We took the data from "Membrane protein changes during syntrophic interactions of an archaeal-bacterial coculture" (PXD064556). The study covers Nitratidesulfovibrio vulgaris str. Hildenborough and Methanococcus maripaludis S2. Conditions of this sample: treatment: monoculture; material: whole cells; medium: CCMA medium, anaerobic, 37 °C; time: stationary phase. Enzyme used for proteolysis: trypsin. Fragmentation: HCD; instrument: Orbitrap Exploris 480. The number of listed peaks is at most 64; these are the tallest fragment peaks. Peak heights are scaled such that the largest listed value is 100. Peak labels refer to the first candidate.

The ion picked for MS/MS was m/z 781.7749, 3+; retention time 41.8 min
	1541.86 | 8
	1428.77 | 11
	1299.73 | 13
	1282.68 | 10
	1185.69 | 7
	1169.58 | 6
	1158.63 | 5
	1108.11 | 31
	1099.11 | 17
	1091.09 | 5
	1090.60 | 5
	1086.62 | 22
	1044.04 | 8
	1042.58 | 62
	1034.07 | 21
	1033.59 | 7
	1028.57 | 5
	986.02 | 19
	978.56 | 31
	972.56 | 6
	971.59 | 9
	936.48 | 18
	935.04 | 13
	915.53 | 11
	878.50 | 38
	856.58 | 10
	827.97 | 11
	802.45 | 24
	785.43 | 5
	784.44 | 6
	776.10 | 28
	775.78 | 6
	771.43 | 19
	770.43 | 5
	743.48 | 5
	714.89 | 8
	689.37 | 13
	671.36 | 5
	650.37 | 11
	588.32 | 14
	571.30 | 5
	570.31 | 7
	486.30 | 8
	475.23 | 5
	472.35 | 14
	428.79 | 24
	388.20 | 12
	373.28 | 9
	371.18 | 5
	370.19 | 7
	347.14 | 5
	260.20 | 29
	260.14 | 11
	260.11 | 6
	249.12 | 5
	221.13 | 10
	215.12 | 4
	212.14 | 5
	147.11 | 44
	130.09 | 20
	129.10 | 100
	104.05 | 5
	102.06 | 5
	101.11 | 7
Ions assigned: y1+ +K 147.11, y2+ +L 260.20, y3+ +L 373.28, y4+ +V 472.35, y6+ +RD 743.48, y7++ +I 428.79, y8+ +D 971.59, y8++ 486.30, y9+ +D 1086.62, y10+ +V 1185.69, y11+ +N 1299.73, y11++ 650.37, y12+ +E 1428.77, y12++ 714.89, y13+ +L 1541.86, y13++ 771.43, y14++ +I 827.97, y15++ +T 878.50, y16++ +I 935.04, y17++ +S 978.56, y18++ +Q 1042.58, y19++ +M 1108.11, b2+ +KM 260.14, b3+ +Q 388.20, b4+ +S 475.23, b5+ +I 588.32, b6+ +T 689.37, b7+ +I 802.45, b8+ +L 915.53, b16++ 936.48, b17++ +V 986.02, b19++ +LL 1099.11, y1-H2O+ 129.10, y1-NH3+ 130.09, y18-NH3++ 1034.07, b3-H2O+ 370.19, b3-NH3+ 371.18, b5-H2O+ 570.31, b6-H2O+ 671.36, b7-H2O+ 784.44, b7-NH3+ 785.43, a1+ 101.11, precursor-NH3+++ 776.10, internal-MQ 260.11, internal-MQS 347.14, E immonium 102.06, M immonium 104.05
First choice: KMQSITILENVDDIRDVLLK
Match confidence: confident
Molecular formula: C102H179N27O33S
Theoretical neutral mass: 2342.2879 Da
Mass error: +6.4 ppm
Intensity explained: 88%
Bonds covered: 18 of 19
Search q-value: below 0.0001
Protein match: Flavoprotein related protein (MMP1167, Q6LY26)
Residues: 160-179